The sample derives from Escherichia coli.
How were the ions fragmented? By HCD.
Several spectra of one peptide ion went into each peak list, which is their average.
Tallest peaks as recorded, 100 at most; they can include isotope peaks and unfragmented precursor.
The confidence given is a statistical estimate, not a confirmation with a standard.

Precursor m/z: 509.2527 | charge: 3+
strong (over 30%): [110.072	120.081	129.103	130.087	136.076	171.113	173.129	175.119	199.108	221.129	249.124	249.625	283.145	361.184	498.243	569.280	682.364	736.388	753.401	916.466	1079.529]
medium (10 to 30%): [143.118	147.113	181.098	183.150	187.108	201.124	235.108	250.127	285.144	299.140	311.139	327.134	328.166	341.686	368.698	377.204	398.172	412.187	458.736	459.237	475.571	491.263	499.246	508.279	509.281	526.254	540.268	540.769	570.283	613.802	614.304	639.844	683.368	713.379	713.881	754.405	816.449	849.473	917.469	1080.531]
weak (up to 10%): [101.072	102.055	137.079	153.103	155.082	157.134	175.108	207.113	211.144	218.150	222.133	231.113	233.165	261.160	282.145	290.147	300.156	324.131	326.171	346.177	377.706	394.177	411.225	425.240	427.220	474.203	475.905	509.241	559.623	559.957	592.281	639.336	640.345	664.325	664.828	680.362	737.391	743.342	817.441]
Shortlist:
* TPTFYYALAHADR: almost certain
Formula: C71H100N18O20
Bond coverage: 12 of 12
Order not fixed by the main ion series: none
Ion assignments: 175.119: y1+, 290.147: y2+, 361.184: y3+, 181.098: y3++, 498.243: y4+, 249.625: y4++, 569.280: y5+, 285.144: y5++, 682.364: y6+, 341.686: y6++, 753.401: y7+, 377.204: y7++, 916.466: y8+, 458.736: y8++, 1079.529: y9+, 540.268: y9++, 613.802: y10++, 664.325: y11++, 475.571: y12+++, 199.108: b2+, 300.156: b3+, 282.145: b3-H2O+, 592.281: b5-H2O+, 171.113: a2+, 207.113: internal YA-CO, 221.129: internal TF-CO, 231.113: internal TF-H2O, 235.108: internal YA, 249.124: internal TF, 283.145: internal FY-CO, 299.140: internal YY-CO, 311.139: internal FY, 324.131: internal HAD, 327.134: internal YY, 328.166: internal PTF-H2O, 346.177: internal PTF, 394.177: internal TFY-H2O, 398.172: internal YYA, 412.187: internal TFY, 474.203: internal FYY, 509.241: internal PTFY, 743.342: internal PTFYYA, 110.072: imm. H, 120.081: imm. F, 136.076: imm. Y, 137.079: imm. Y 13C, 222.133: internal TF-CO 13C, 250.127: y4++ 13C, 377.706: y7++ 13C, 459.237: y8++ 13C, 475.905: y12+++ 13C, 499.246: y4+ 13C, 540.769: y9++ 13C, 570.283: y5+ 13C, 614.304: y10++ 13C, 664.828: y11++ 13C, 683.368: y6+ 13C, 754.405: y7+ 13C, 917.469: y8+ 13C, 1080.531: y9+ 13C